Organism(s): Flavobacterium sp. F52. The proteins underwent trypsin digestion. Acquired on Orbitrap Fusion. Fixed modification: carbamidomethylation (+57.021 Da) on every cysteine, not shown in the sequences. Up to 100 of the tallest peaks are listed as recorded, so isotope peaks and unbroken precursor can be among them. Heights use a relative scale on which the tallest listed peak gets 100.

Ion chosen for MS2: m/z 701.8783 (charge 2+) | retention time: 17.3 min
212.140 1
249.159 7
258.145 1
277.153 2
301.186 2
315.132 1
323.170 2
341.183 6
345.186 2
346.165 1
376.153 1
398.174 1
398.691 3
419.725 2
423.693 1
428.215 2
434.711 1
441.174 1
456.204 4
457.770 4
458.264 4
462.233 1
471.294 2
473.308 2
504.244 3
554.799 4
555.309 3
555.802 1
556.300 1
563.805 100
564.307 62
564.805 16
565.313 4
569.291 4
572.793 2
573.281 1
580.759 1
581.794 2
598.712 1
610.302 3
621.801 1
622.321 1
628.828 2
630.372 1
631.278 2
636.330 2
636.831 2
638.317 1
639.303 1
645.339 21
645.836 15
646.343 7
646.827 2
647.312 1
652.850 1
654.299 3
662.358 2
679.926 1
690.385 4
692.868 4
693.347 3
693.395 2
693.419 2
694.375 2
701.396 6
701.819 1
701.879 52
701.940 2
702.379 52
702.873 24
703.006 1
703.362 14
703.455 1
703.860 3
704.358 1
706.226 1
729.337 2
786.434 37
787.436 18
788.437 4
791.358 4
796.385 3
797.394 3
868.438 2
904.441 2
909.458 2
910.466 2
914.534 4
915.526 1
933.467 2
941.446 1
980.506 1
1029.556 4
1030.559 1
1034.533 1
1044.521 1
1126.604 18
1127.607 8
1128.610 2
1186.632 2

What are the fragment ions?
473.308 y5; 786.434 y8; 914.534 y9; 457.770 y9 2+; 1029.556 y10; 1126.604 y11; 563.805 y11 2+; 645.339 y12 2+; 277.153 b2; 628.828 b12 2+; 554.799 y11-H2O 2+; 636.330 y12-H2O 2+; 249.159 a2; 692.868 precursor-H2O 2+; 701.879 precursor 2+; 341.183 internal PDK; 428.215 internal DKPS; 504.244 internal YPDK; 569.291 internal PSEAAI; 564.307 y11 2+ 13C; 564.805 y11 2+ 13C2; 636.831 y12-H2O 2+ 13C; 645.836 y12 2+ 13C; 646.343 y12 2+ 13C2; 702.379 precursor 2+ 13C; 787.436 y8 13C; 788.437 y8 13C2; 1030.559 y10 13C; 1127.607 y11 13C; 1128.610 y11 13C2

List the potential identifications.
IYPDKPSEAAIAK
Match confidence: high
Not ruled out: nothing close

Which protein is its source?
Translation factor SUA5 (SAMN02927916_2089, A0ABY0LNM8, Flavobacterium anhuiense), residues 7 to 19; the same sequence is also encoded elsewhere (other genes: 1).